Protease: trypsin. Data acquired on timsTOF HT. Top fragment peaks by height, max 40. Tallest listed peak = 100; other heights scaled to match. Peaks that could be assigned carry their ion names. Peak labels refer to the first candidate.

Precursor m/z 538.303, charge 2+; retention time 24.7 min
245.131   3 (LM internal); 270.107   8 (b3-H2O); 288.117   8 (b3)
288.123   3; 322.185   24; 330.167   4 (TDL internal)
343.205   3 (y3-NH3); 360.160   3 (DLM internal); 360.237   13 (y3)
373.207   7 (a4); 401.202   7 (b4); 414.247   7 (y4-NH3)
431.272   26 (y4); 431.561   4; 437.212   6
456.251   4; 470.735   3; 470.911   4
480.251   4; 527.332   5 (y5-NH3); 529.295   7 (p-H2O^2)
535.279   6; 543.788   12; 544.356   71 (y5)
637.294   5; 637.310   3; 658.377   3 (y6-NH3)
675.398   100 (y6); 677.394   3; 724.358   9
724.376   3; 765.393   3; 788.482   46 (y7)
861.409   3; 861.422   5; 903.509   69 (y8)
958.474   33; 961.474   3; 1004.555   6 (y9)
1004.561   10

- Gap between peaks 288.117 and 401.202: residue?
  The gap comes to 113.085. The residue that fits is leucine or isoleucine (L/I), residue mass 113.084.

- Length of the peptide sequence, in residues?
  Peptide length = 10 residues.

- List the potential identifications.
  #1 ATDLMLAGKR, 99%

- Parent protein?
  Adenosylhomocysteinase (ahcY, A0A3M7TG64), residues 211 to 220.

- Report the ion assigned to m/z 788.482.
  The identity of the m/z 788.482 peak is y7: the last 7 residues (LMLAGKR), charge 1+.